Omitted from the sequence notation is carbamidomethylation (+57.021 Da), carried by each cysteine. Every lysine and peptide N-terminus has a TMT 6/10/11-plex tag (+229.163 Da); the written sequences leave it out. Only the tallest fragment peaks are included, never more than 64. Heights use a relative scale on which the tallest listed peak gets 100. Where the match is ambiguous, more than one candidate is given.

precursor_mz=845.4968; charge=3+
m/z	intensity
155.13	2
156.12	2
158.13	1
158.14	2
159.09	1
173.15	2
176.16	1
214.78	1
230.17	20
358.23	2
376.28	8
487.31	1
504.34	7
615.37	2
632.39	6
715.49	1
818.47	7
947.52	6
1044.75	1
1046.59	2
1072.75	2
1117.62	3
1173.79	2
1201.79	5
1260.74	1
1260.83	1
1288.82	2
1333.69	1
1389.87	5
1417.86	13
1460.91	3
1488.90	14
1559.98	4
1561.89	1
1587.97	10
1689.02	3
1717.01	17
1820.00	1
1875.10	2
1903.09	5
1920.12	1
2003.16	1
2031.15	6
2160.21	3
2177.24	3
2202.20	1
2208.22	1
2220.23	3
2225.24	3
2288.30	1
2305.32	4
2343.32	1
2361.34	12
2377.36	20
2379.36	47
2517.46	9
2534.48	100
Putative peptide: QKKESEAVEWQQK (very high)
Chemical formula: C102[13C]16H192N24[15N]4O32
Calculated monoisotopic mass: 2533.4676 Da
Cleavages seen: 12 of 12
Neutral mass: 2533.469 Da
Identified fragments: 376.28 (y1), 504.34 (y2), 632.39 (y3), 818.47 (y4), 947.52 (y5), 1046.59 (y6), 1117.62 (y7), 1820.00 (y11), 358.23 (b1), 715.49 (b2), 1072.75 (b3), 1201.79 (b4), 1288.82 (b5), 1417.86 (b6), 1488.90 (b7), 1587.97 (b8), 1717.01 (b9), 1903.09 (b10), 2031.15 (b11), 487.31 (y2-NH3), 615.37 (y3-NH3), 1044.75 (a3), 1173.79 (a4), 1260.83 (a5), 1389.87 (a6), 1460.91 (a7), 1559.98 (a8), 1689.02 (a9), 1875.10 (a10), 2003.16 (a11), 2534.48 (prec), 159.09 (imm W), 230.17 (whole tag)

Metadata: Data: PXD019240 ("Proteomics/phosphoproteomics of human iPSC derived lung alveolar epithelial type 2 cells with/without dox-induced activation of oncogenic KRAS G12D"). Origin (species): Homo sapiens. Recorded for this sample: strain: iPSC line with NKX2-1 GFP and SFTPC tdTomato reporters; material: iPSC-derived alveolar epithelial type 2 cells; genotype: doxycycline-inducible KRAS G12D in AAVS1; extract: whole proteome; tmt mix: doxycycline vs vehicle. Enzyme: trypsin. Instrument | Q Exactive HF-X. Fragment peaks have been charge-reduced to 1+ wherever their charge could be determined.